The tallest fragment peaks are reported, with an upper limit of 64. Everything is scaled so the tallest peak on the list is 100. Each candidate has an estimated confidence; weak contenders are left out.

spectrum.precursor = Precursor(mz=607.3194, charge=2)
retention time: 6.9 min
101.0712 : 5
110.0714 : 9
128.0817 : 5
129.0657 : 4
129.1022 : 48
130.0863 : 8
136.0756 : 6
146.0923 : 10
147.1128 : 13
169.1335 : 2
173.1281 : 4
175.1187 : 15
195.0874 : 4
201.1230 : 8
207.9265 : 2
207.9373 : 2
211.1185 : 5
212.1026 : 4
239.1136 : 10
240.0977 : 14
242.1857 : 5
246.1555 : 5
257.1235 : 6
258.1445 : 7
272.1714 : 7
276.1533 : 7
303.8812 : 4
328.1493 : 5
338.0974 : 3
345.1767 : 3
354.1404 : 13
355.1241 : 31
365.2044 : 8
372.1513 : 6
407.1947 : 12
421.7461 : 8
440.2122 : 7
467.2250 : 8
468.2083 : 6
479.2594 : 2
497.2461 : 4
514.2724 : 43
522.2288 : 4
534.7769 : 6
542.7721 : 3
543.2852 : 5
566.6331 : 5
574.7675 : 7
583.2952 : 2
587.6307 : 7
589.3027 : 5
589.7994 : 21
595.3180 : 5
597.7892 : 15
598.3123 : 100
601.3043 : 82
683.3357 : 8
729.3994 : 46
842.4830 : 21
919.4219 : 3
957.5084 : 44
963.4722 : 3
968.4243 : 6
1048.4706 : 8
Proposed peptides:
1) QQDLKSPNQR (0.99)
PTMs: none
Chemical formula: C49H84N18O18
Error: +2.6 ppm
Protein match: Catenin alpha-3 (CTNNA3, Q9UI47)
Position in protein: 192-201
Taxon: Homo sapiens
Measured neutral mass: 1212.624 Da
Labelled peaks:
ion	m/z
a1	101.0712
y1	175.1187
PN internal	212.1026
b2-H2O	239.1136
b2-NH3	240.0977
LK internal	242.1857
b2	257.1235
b3-H2O	354.1404
b3-NH3	355.1241
y6++	365.2044
b3	372.1513
y7++	421.7461
b4-H2O	467.2250
b4-NH3	468.2083
y8++	479.2594
y4-NH3	497.2461
y4	514.2724
y9-NH3++	534.7769
y9++	543.2852
y5-H2O	583.2952
b5-H2O	595.3180
precursor-H2O++	598.3123
y5	601.3043
b6-NH3	683.3357
y6	729.3994
y7	842.4830
y8	957.5084

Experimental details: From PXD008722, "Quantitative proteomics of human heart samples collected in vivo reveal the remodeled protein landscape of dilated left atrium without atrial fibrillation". This one is from Homo sapiens. Experimental condition: material: right atrium biopsy; clinical group: mitral valve regurgitation; fraction: 9. Protease for the digest: trypsin. How were the spectra acquired? On Q Exactive, using HCD.